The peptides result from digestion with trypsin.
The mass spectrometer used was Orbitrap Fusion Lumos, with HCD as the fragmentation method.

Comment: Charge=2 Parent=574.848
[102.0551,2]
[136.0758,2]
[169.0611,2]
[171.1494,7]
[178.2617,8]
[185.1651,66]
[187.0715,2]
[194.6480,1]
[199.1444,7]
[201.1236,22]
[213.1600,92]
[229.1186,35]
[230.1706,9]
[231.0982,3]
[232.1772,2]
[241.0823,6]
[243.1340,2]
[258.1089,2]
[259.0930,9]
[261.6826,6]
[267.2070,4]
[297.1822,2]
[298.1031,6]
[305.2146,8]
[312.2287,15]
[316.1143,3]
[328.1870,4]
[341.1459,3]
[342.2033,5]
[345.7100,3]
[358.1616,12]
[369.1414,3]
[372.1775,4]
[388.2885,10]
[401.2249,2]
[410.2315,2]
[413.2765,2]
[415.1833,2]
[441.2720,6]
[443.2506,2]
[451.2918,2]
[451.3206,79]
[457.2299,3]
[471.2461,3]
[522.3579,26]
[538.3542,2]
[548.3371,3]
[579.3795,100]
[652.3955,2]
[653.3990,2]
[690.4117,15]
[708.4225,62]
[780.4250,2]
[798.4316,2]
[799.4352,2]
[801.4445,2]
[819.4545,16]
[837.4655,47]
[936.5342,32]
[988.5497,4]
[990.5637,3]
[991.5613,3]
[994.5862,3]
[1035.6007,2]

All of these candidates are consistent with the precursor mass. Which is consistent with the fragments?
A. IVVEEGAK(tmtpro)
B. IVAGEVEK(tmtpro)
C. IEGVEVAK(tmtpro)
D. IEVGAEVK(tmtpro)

Selected: A, IVVEEGAK(tmtpro). Matched b and y ions by option: 10 for A, 4 for B, 4 for C and 4 for D.

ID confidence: 99%
Peak assignments: y1 451.3206, y2 522.3579, y3 579.3795, y4 708.4225, y5 837.4655, y6 936.5342, y7 1035.6007, b2 213.1600, b3 312.2287, b4 441.2720, y4-H2O 690.4117, y4-H2O++ 345.7100, y5-H2O 819.4545, y5-H2O++ 410.2315, a2 185.1651, a4 413.2765, internal EG-H2O 169.0611, internal VV-CO 171.1494, internal EG 187.0715, internal VV 199.1444, internal VE-CO 201.1236, internal VE 229.1186, internal EE-CO 231.0982, internal EE-H2O 241.0823, internal EGA 258.1089, internal EE 259.0930, internal EEG-H2O 298.1031, internal EEG 316.1143, internal VVE 328.1870, internal VEE 358.1616, internal VEEG 415.1833, internal VVEE 457.2299, imm(E) 102.0551, intact tag 305.2146